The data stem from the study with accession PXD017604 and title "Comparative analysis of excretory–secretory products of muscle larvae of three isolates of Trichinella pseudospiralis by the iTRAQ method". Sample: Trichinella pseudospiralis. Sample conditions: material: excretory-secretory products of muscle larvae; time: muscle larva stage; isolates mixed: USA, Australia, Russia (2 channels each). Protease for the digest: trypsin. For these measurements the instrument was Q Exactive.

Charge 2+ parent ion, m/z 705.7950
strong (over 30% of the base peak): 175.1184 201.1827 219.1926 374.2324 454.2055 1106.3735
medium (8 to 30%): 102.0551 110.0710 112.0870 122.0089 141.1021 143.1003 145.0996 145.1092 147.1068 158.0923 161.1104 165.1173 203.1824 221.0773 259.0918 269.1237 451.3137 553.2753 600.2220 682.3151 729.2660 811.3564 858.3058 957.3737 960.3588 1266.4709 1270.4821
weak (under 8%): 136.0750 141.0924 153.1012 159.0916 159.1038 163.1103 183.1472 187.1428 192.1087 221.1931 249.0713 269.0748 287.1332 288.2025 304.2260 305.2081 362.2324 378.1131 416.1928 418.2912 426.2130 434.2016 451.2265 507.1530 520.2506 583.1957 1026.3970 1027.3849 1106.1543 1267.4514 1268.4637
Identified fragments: 175.1184 y1 +R, 451.2265 y3 +FE, 600.2220 y4 +C(+45.99), 729.2660 y5 +E, 858.3058 y6 +E, 957.3737 y7 +V, 454.2055 b1 +(+304.21)-C(+45.99), 553.2753 b2 +V, 682.3151 b3 +E, 811.3564 b4 +E, 960.3588 b5 +C(+45.99), 158.0923 y1-NH3, 287.1332 y2-NH3, 434.2016 y3-NH3, 583.1957 y4-NH3, 426.2130 a1, 507.1530 int. VEEC(+45.99), 102.0551 immonium E, 112.0870 immonium R-NH3, 305.2081 whole tag
Suggested sequence: (+304.21)-C(+45.99)VEEC(+45.99)FER
Assignment confidence: near certain, 99%
Calculated monoisotopic mass: 1409.5755 Da; Matched intensity: 38%; Bond coverage: 6 of 7; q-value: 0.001; Precursor neutral mass: 1409.575 Da; Stretches of unproven order: F6-E7